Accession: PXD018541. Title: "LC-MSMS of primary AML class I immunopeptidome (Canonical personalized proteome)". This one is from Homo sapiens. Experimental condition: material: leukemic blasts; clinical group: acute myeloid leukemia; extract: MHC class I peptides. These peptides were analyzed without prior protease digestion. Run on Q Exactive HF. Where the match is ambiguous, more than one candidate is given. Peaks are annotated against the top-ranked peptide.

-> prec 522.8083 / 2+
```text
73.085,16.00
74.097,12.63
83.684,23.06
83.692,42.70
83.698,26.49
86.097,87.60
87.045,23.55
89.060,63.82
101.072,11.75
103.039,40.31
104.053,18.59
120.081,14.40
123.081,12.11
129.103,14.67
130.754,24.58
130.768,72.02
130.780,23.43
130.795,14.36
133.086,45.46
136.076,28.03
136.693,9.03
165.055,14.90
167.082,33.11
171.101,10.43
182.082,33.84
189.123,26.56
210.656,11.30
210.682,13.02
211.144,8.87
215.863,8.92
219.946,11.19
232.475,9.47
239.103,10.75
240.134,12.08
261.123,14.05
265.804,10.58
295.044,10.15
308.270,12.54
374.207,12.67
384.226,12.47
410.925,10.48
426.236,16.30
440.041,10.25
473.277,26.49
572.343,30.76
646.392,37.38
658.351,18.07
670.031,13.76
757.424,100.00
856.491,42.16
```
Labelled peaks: 189.123 [y2] | 473.277 [b4] | 572.343 [b5] | 757.424 [b7] | 856.491 [b8] | 374.207 [int PYL] | 384.226 [int VGQV] | 658.351 [int PYLVGQ] | 86.097 [immonium L/I] | 101.072 [immonium Q] | 136.076 [immonium Y]
Potential peptides:
1) VPYLVGQVVA, strong
PTMs: none | Chemical formula: C50H81N11O13 | Calculated mass: 1043.6015 Da | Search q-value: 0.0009 | Protein: Uroporphyrinogen decarboxylase (UROD, P06132) | Organism: Homo sapiens | Order not fixed by the main ion series: V1-L4, G6-Q7, V9-A10